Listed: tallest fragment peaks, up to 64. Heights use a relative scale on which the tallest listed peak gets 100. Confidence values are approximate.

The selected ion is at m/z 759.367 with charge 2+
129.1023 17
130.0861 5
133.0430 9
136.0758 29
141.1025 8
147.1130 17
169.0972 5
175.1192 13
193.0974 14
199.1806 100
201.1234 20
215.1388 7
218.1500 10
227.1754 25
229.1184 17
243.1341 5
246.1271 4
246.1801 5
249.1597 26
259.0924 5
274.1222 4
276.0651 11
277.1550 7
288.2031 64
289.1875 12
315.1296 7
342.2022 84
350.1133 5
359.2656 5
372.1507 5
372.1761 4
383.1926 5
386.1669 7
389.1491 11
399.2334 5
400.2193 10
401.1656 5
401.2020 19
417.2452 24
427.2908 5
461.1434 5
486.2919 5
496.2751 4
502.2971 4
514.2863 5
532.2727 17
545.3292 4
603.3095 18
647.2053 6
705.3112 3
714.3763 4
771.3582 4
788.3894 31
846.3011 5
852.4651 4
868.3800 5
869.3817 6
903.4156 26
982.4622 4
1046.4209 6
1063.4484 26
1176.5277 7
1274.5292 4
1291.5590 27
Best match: LIDLC[+57.0215]DGQADQAAK (high, 99%)
Cleavages seen: 11 of 13
From protein: Constitutive coactivator of PPAR-gamma-like protein 1 (FAM120A, Q9NZB2)
Location: 821-834
Order taken from the database: G7-Q8
Ion assignments: a2 = 199.1806, b3 = 342.2022, y8 = 788.3894, y12 = 1291.5590, y9 = 903.4156, y10 = 1063.4484, b2 = 227.1754, y4 = 417.2452, y2-NH3 = 201.1234, y6 = 603.3095, y1-H2O = 129.1023, y1 = 147.1130, int ID = 229.1184, y5 = 532.2727, y3 = 289.1875, int DLC[+57.0215] = 389.1491, int C[+57.0215]D = 276.0651, y4-NH3 = 400.2193, y2 = 218.1500, Imm-C(cam) = 133.0430, int QAD = 315.1296, int ADQA = 386.1669, y11 = 1176.5277, y10-NH3 = 1046.4209, y1-NH3 = 130.0861, int C[+57.0215]DGQ = 461.1434, int DGQA = 372.1507, y4-H2O = 399.2334, int LC[+57.0215] = 274.1222, y8-NH3 = 771.3582, int LC[+57.0215]-CO = 246.1271, y12-NH3 = 1274.5292

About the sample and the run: Sample: Homo sapiens. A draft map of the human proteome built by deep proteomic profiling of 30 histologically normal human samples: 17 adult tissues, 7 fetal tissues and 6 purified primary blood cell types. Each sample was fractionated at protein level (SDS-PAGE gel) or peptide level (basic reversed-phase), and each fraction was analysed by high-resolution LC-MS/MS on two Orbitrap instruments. The peptide ions were fragmented by HCD.